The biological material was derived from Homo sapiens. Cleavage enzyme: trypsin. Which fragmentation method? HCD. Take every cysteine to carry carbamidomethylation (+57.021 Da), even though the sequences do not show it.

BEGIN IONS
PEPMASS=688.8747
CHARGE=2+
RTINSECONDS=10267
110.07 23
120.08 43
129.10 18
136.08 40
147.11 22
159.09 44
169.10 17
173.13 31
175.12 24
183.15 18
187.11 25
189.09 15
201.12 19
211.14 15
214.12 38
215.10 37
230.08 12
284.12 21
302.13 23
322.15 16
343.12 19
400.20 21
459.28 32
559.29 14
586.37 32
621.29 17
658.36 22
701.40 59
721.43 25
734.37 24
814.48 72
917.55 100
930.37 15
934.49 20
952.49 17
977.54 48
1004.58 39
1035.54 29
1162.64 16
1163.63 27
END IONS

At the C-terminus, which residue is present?
Lysine, i.e. K.

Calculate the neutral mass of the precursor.
(m/z − 1.00728) × 2 = 1375.735 Da.

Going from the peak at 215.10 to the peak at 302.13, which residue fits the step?
The match is serine (S): gap 87.03, residue mass 87.03.

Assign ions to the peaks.
129.10 y1-H2O, 136.08 immonium Y, 147.11 y1, 187.11 a2, 215.10 b2, 284.12 b3-H2O, 302.13 b3, 459.28 y8(2+), 559.29 internal PVYQA, 658.36 internal PVYQAV, 721.43 y6, 917.55 y8, 1004.58 y9, 1162.64 y11

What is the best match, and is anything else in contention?
VDSASPVYQAVIK
Est. probability: 99%

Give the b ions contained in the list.
b2 and b3.

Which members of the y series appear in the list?
y1, y6, y8, y9 and y11.

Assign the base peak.
At m/z 917.55 the ion is y8, which denotes the last 8 residues (PVYQAVIK), charge 1+.